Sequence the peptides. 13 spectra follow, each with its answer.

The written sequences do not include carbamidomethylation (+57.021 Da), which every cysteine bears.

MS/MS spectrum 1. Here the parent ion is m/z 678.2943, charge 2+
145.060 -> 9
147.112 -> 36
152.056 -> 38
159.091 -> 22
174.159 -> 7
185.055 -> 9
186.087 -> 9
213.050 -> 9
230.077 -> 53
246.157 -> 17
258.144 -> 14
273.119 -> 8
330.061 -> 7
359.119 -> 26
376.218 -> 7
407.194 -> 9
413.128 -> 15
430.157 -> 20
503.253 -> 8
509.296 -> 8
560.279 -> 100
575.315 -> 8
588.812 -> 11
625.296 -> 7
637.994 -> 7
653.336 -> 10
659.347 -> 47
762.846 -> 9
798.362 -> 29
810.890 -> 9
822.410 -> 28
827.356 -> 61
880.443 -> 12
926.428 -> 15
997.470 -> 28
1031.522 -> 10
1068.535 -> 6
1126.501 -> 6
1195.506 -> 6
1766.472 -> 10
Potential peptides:
- DNEAVSDFAMEK (confidence 0.99)
Peak assignments:
145.060 -> 9 "none"
147.112 -> 36 "y1"
152.056 -> 38 "none"
159.091 -> 22 "none"
174.159 -> 7 "none"
185.055 -> 9 "none"
186.087 -> 9 "none"
213.050 -> 9 "b2-NH3"
230.077 -> 53 "b2"
246.157 -> 17 "none"
258.144 -> 14 "y2-H2O"
273.119 -> 8 "none"
330.061 -> 7 "none"
359.119 -> 26 "b3"
376.218 -> 7 "none"
407.194 -> 9 "y3"
413.128 -> 15 "b4-NH3"
430.157 -> 20 "b4"
503.253 -> 8 "none"
509.296 -> 8 "none"
560.279 -> 100 "none"
575.315 -> 8 "none"
588.812 -> 11 "none"
625.296 -> 7 "y5"
637.994 -> 7 "none"
653.336 -> 10 "none"
659.347 -> 47 "none"
762.846 -> 9 "none"
798.362 -> 29 "none"
810.890 -> 9 "none"
822.410 -> 28 "none"
827.356 -> 61 "y7"
880.443 -> 12 "none"
926.428 -> 15 "y8"
997.470 -> 28 "y9"
1031.522 -> 10 "none"
1068.535 -> 6 "none"
1126.501 -> 6 "y10"
1195.506 -> 6 "none"
1766.472 -> 10 "none"

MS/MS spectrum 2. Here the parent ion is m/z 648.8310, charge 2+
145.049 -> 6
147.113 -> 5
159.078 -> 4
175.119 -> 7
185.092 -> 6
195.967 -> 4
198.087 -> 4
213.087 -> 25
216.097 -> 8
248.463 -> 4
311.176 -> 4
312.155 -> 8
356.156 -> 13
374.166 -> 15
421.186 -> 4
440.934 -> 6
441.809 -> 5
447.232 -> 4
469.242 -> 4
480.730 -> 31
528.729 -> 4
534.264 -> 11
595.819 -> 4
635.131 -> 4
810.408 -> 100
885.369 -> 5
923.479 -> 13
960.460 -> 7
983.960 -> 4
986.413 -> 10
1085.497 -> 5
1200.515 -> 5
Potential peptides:
- SANTIYISSNAR (confidence 0.99)
Peak assignments:
145.049 -> 6 "none"
147.113 -> 5 "none"
159.078 -> 4 "b2"
175.119 -> 7 "y1"
185.092 -> 6 "none"
195.967 -> 4 "none"
198.087 -> 4 "int NT-H2O"
213.087 -> 25 "none"
216.097 -> 8 "int NT"
248.463 -> 4 "none"
311.176 -> 4 "none"
312.155 -> 8 "none"
356.156 -> 13 "b4-H2O"
374.166 -> 15 "b4"
421.186 -> 4 "none"
440.934 -> 6 "none"
441.809 -> 5 "none"
447.232 -> 4 "y4"
469.242 -> 4 "b5-H2O"
480.730 -> 31 "none"
528.729 -> 4 "none"
534.264 -> 11 "y5"
595.819 -> 4 "none"
635.131 -> 4 "none"
810.408 -> 100 "y7"
885.369 -> 5 "none"
923.479 -> 13 "y8"
960.460 -> 7 "none"
983.960 -> 4 "none"
986.413 -> 10 "none"
1085.497 -> 5 "none"
1200.515 -> 5 "none"

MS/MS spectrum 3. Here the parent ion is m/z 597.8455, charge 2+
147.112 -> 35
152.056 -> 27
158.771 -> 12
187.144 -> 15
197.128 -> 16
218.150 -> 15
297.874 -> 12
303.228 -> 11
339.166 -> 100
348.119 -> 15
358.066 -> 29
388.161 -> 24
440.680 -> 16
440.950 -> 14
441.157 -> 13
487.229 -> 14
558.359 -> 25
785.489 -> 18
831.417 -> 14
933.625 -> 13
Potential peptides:
- [Gln->pyro-Glu]-QINANLGVLAAK (confidence 0.90)
Peak assignments:
147.112 -> 35 "y1"
152.056 -> 27 "none"
158.771 -> 12 "none"
187.144 -> 15 "none"
197.128 -> 16 "a2"
218.150 -> 15 "y2"
297.874 -> 12 "none"
303.228 -> 11 "none"
339.166 -> 100 "b3"
348.119 -> 15 "none"
358.066 -> 29 "none"
388.161 -> 24 "none"
440.680 -> 16 "none"
440.950 -> 14 "none"
441.157 -> 13 "none"
487.229 -> 14 "none"
558.359 -> 25 "y6"
785.489 -> 18 "y8"
831.417 -> 14 "none"
933.625 -> 13 "none"

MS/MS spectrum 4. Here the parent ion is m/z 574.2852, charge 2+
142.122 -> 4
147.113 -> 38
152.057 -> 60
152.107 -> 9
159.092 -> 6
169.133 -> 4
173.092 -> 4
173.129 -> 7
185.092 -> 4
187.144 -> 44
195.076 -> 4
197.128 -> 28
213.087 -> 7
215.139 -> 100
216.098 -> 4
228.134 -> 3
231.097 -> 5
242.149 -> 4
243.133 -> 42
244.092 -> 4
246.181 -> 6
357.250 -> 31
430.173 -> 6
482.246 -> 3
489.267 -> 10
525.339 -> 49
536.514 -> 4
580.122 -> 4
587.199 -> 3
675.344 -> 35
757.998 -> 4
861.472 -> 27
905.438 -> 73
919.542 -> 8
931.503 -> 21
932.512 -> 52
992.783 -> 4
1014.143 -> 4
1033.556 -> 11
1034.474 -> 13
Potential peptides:
- LETEWNEVK (confidence 0.99)
Peak assignments:
142.122 -> 4 "none"
147.113 -> 38 "y1"
152.057 -> 60 "none"
152.107 -> 9 "none"
159.092 -> 6 "W immonium"
169.133 -> 4 "none"
173.092 -> 4 "none"
173.129 -> 7 "none"
185.092 -> 4 "none"
187.144 -> 44 "none"
195.076 -> 4 "none"
197.128 -> 28 "none"
213.087 -> 7 "int ET-H2O"
215.139 -> 100 "a2"
216.098 -> 4 "int NE-CO"
228.134 -> 3 "none"
231.097 -> 5 "int ET"
242.149 -> 4 "none"
243.133 -> 42 "b2"
244.092 -> 4 "int NE"
246.181 -> 6 "y2"
357.250 -> 31 "none"
430.173 -> 6 "int EWN"
482.246 -> 3 "none"
489.267 -> 10 "y4"
525.339 -> 49 "none"
536.514 -> 4 "none"
580.122 -> 4 "none"
587.199 -> 3 "none"
675.344 -> 35 "y5"
757.998 -> 4 "none"
861.472 -> 27 "none"
905.438 -> 73 "y7"
919.542 -> 8 "none"
931.503 -> 21 "none"
932.512 -> 52 "none"
992.783 -> 4 "none"
1014.143 -> 4 "none"
1033.556 -> 11 "none"
1034.474 -> 13 "y8"

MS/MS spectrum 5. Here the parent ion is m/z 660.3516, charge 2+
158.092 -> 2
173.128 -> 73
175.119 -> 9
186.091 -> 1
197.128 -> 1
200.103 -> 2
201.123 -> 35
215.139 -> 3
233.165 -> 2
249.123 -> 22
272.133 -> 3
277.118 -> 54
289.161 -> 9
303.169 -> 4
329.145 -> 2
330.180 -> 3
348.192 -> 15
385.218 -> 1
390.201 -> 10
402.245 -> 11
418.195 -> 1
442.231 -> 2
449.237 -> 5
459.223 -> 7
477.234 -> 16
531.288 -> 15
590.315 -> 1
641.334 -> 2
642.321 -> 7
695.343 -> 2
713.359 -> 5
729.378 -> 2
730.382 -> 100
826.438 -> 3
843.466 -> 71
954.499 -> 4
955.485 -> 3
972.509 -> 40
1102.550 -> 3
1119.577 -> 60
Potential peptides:
- SIFEIAQELNR (confidence 0.99)
Peak assignments:
158.092 -> 2 "y1-NH3"
173.128 -> 73 "a2"
175.119 -> 9 "y1"
186.091 -> 1 "none"
197.128 -> 1 "none"
200.103 -> 2 "int AQ"
201.123 -> 35 "b2"
215.139 -> 3 "none"
233.165 -> 2 "none"
249.123 -> 22 "int FE-CO"
272.133 -> 3 "y2-NH3"
277.118 -> 54 "int FE"
289.161 -> 9 "y2"
303.169 -> 4 "none"
329.145 -> 2 "int AQE"
330.180 -> 3 "y5++"
348.192 -> 15 "b3"
385.218 -> 1 "y3-NH3"
390.201 -> 10 "int IFE"
402.245 -> 11 "y3"
418.195 -> 1 "none"
442.231 -> 2 "int EIAQ"
449.237 -> 5 "a4"
459.223 -> 7 "b4-H2O"
477.234 -> 16 "b4"
531.288 -> 15 "y4"
590.315 -> 1 "b5"
641.334 -> 2 "y5-H2O"
642.321 -> 7 "y5-NH3"
695.343 -> 2 "none"
713.359 -> 5 "y6-NH3"
729.378 -> 2 "none"
730.382 -> 100 "y6"
826.438 -> 3 "y7-NH3"
843.466 -> 71 "y7"
954.499 -> 4 "y8-H2O"
955.485 -> 3 "y8-NH3"
972.509 -> 40 "y8"
1102.550 -> 3 "y9-NH3"
1119.577 -> 60 "y9"

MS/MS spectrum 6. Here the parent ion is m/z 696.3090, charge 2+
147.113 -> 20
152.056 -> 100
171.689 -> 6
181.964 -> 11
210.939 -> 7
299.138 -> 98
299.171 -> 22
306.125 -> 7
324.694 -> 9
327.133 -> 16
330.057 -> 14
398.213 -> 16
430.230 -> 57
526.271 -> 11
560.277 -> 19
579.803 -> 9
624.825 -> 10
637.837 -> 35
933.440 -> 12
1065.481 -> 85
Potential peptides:
- YYSTGEFNPGEK (confidence 0.90)
Peak assignments:
147.113 -> 20 "y1"
152.056 -> 100 "none"
171.689 -> 6 "none"
181.964 -> 11 "none"
210.939 -> 7 "none"
299.138 -> 98 "a2"
299.171 -> 22 "none"
306.125 -> 7 "none"
324.694 -> 9 "none"
327.133 -> 16 "b2"
330.057 -> 14 "none"
398.213 -> 16 "none"
430.230 -> 57 "y4"
526.271 -> 11 "y5-H2O"
560.277 -> 19 "none"
579.803 -> 9 "none"
624.825 -> 10 "none"
637.837 -> 35 "none"
933.440 -> 12 "none"
1065.481 -> 85 "y10"

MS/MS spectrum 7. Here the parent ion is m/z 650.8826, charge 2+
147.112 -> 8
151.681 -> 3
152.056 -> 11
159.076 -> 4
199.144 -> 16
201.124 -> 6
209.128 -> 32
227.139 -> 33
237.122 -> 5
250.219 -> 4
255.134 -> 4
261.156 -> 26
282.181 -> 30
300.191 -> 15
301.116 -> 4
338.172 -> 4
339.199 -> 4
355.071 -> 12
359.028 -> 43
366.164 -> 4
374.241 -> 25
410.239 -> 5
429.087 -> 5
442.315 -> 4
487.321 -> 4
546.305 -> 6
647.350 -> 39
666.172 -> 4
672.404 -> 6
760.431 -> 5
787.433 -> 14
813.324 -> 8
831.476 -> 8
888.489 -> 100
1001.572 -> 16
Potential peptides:
- LSVLGAITSVQGR (confidence 0.99)
Peak assignments:
147.112 -> 8 "none"
151.681 -> 3 "none"
152.056 -> 11 "none"
159.076 -> 4 "none"
199.144 -> 16 "none"
201.124 -> 6 "b2"
209.128 -> 32 "none"
227.139 -> 33 "none"
237.122 -> 5 "none"
250.219 -> 4 "none"
255.134 -> 4 "none"
261.156 -> 26 "none"
282.181 -> 30 "b3-H2O"
300.191 -> 15 "b3"
301.116 -> 4 "none"
338.172 -> 4 "none"
339.199 -> 4 "none"
355.071 -> 12 "none"
359.028 -> 43 "none"
366.164 -> 4 "none"
374.241 -> 25 "none"
410.239 -> 5 "none"
429.087 -> 5 "none"
442.315 -> 4 "none"
487.321 -> 4 "none"
546.305 -> 6 "y5"
647.350 -> 39 "y6"
666.172 -> 4 "none"
672.404 -> 6 "none"
760.431 -> 5 "y7"
787.433 -> 14 "none"
813.324 -> 8 "none"
831.476 -> 8 "y8"
888.489 -> 100 "y9"
1001.572 -> 16 "y10"

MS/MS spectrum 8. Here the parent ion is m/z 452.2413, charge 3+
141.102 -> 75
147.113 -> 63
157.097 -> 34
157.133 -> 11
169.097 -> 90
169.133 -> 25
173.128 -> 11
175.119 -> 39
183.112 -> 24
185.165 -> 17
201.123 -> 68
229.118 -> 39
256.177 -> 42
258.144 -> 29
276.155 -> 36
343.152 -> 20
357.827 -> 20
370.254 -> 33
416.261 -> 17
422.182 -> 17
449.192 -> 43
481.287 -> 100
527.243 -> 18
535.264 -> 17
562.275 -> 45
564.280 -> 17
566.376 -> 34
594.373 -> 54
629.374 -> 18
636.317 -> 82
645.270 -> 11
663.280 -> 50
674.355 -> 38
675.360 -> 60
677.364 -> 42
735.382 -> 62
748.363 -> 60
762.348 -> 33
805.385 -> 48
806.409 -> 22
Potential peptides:
- SPPSSAAQNVQLR (confidence 0.90)
Peak assignments:
141.102 -> 75 "none"
147.113 -> 63 "none"
157.097 -> 34 "a2"
157.133 -> 11 "none"
169.097 -> 90 "none"
169.133 -> 25 "none"
173.128 -> 11 "none"
175.119 -> 39 "y1"
183.112 -> 24 "none"
185.165 -> 17 "none"
201.123 -> 68 "none"
229.118 -> 39 "none"
256.177 -> 42 "none"
258.144 -> 29 "none"
276.155 -> 36 "none"
343.152 -> 20 "none"
357.827 -> 20 "none"
370.254 -> 33 "none"
416.261 -> 17 "y3"
422.182 -> 17 "none"
449.192 -> 43 "none"
481.287 -> 100 "none"
527.243 -> 18 "b6"
535.264 -> 17 "none"
562.275 -> 45 "none"
564.280 -> 17 "none"
566.376 -> 34 "none"
594.373 -> 54 "none"
629.374 -> 18 "y5"
636.317 -> 82 "none"
645.270 -> 11 "none"
663.280 -> 50 "none"
674.355 -> 38 "none"
675.360 -> 60 "none"
677.364 -> 42 "none"
735.382 -> 62 "none"
748.363 -> 60 "none"
762.348 -> 33 "none"
805.385 -> 48 "none"
806.409 -> 22 "none"

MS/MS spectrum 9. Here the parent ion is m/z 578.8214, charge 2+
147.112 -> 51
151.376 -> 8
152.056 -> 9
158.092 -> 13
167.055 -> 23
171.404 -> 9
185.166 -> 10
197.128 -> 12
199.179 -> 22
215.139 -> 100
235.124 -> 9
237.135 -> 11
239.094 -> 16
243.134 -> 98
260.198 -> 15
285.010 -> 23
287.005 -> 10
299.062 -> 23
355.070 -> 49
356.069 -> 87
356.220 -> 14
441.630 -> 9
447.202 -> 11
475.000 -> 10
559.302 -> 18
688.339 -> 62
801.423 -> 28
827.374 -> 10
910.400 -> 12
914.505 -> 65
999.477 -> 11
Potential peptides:
- LELIEAFGHK (confidence 0.99)
Peak assignments:
147.112 -> 51 "y1"
151.376 -> 8 "none"
152.056 -> 9 "none"
158.092 -> 13 "none"
167.055 -> 23 "none"
171.404 -> 9 "none"
185.166 -> 10 "none"
197.128 -> 12 "none"
199.179 -> 22 "none"
215.139 -> 100 "a2"
235.124 -> 9 "none"
237.135 -> 11 "none"
239.094 -> 16 "none"
243.134 -> 98 "b2"
260.198 -> 15 "none"
285.010 -> 23 "none"
287.005 -> 10 "none"
299.062 -> 23 "none"
355.070 -> 49 "none"
356.069 -> 87 "none"
356.220 -> 14 "b3"
441.630 -> 9 "none"
447.202 -> 11 "none"
475.000 -> 10 "none"
559.302 -> 18 "y5"
688.339 -> 62 "y6"
801.423 -> 28 "y7"
827.374 -> 10 "none"
910.400 -> 12 "none"
914.505 -> 65 "y8"
999.477 -> 11 "none"

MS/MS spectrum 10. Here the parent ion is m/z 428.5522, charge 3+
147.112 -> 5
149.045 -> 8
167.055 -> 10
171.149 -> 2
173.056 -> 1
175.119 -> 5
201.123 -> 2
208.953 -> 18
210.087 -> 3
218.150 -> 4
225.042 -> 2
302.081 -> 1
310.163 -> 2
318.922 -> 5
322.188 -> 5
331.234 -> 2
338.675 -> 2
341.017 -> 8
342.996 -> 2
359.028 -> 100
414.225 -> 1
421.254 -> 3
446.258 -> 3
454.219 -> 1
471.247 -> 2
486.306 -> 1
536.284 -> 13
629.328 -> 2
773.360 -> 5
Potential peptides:
- NDINHMIDIAK (confidence 0.90)
Peak assignments:
147.112 -> 5 "y1"
149.045 -> 8 "none"
167.055 -> 10 "none"
171.149 -> 2 "none"
173.056 -> 1 "none"
175.119 -> 5 "none"
201.123 -> 2 "y2-NH3"
208.953 -> 18 "none"
210.087 -> 3 "none"
218.150 -> 4 "y2"
225.042 -> 2 "none"
302.081 -> 1 "none"
310.163 -> 2 "none"
318.922 -> 5 "none"
322.188 -> 5 "none"
331.234 -> 2 "y3"
338.675 -> 2 "none"
341.017 -> 8 "none"
342.996 -> 2 "none"
359.028 -> 100 "none"
414.225 -> 1 "y7++"
421.254 -> 3 "none"
446.258 -> 3 "y4"
454.219 -> 1 "none"
471.247 -> 2 "y8++"
486.306 -> 1 "none"
536.284 -> 13 "none"
629.328 -> 2 "none"
773.360 -> 5 "none"

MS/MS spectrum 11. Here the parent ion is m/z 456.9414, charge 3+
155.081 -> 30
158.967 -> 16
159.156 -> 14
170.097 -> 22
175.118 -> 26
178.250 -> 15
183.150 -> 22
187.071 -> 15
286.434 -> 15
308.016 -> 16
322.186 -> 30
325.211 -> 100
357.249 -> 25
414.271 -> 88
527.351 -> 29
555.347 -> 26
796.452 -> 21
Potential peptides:
- KIEAIASELGPIK (confidence 0.90)
Peak assignments:
155.081 -> 30 "none"
158.967 -> 16 "none"
159.156 -> 14 "none"
170.097 -> 22 "none"
175.118 -> 26 "none"
178.250 -> 15 "none"
183.150 -> 22 "none"
187.071 -> 15 "none"
286.434 -> 15 "none"
308.016 -> 16 "none"
322.186 -> 30 "none"
325.211 -> 100 "none"
357.249 -> 25 "y3"
414.271 -> 88 "y4"
527.351 -> 29 "y5"
555.347 -> 26 "b5"
796.452 -> 21 "y8-H2O"

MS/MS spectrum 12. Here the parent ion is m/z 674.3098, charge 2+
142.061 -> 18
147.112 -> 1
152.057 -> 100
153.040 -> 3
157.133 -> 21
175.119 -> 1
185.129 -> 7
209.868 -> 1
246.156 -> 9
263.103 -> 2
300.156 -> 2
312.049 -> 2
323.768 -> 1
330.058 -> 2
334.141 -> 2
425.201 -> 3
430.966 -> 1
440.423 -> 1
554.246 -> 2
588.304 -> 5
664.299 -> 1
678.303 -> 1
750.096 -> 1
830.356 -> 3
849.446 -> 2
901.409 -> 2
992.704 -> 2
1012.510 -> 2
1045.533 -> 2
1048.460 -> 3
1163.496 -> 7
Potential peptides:
- AIDFAFEEYDK (confidence 0.99)
Peak assignments:
142.061 -> 18 "none"
147.112 -> 1 "y1"
152.057 -> 100 "none"
153.040 -> 3 "none"
157.133 -> 21 "a2"
175.119 -> 1 "none"
185.129 -> 7 "b2"
209.868 -> 1 "none"
246.156 -> 9 "none"
263.103 -> 2 "none"
300.156 -> 2 "b3"
312.049 -> 2 "none"
323.768 -> 1 "none"
330.058 -> 2 "none"
334.141 -> 2 "int DFA"
425.201 -> 3 "y3"
430.966 -> 1 "none"
440.423 -> 1 "none"
554.246 -> 2 "y4"
588.304 -> 5 "none"
664.299 -> 1 "none"
678.303 -> 1 "none"
750.096 -> 1 "none"
830.356 -> 3 "y6"
849.446 -> 2 "none"
901.409 -> 2 "y7"
992.704 -> 2 "none"
1012.510 -> 2 "none"
1045.533 -> 2 "none"
1048.460 -> 3 "y8"
1163.496 -> 7 "y9"

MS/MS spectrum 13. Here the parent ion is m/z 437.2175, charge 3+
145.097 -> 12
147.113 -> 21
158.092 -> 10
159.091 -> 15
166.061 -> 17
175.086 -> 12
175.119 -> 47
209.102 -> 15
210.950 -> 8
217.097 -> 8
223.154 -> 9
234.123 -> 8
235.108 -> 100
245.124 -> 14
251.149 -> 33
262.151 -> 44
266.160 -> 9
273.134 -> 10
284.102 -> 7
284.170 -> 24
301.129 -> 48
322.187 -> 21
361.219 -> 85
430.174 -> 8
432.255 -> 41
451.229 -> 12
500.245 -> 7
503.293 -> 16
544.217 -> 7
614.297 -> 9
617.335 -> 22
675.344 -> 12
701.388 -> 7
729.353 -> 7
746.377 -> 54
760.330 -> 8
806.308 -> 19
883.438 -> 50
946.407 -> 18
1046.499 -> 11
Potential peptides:
- ILHWMETDHK (confidence 0.90)
Peak assignments:
145.097 -> 12 "none"
147.113 -> 21 "y1"
158.092 -> 10 "none"
159.091 -> 15 "W immonium"
166.061 -> 17 "none"
175.086 -> 12 "none"
175.119 -> 47 "none"
209.102 -> 15 "none"
210.950 -> 8 "none"
217.097 -> 8 "none"
223.154 -> 9 "none"
234.123 -> 8 "none"
235.108 -> 100 "none"
245.124 -> 14 "none"
251.149 -> 33 "none"
262.151 -> 44 "none"
266.160 -> 9 "y2-H2O"
273.134 -> 10 "none"
284.102 -> 7 "none"
284.170 -> 24 "y2"
301.129 -> 48 "none"
322.187 -> 21 "none"
361.219 -> 85 "none"
430.174 -> 8 "none"
432.255 -> 41 "none"
451.229 -> 12 "none"
500.245 -> 7 "y4"
503.293 -> 16 "none"
544.217 -> 7 "none"
614.297 -> 9 "none"
617.335 -> 22 "none"
675.344 -> 12 "none"
701.388 -> 7 "none"
729.353 -> 7 "none"
746.377 -> 54 "none"
760.330 -> 8 "y6"
806.308 -> 19 "none"
883.438 -> 50 "none"
946.407 -> 18 "y7"
1046.499 -> 11 "none"

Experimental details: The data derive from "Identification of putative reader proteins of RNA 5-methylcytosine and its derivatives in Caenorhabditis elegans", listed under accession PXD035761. The sample analysed here came from Caenorhabditis elegans. Proteins were cut into peptides with trypsin. The instrument used was Q Exactive. Where isotope peaks gave a fragment's charge, it was converted to its singly charged m/z.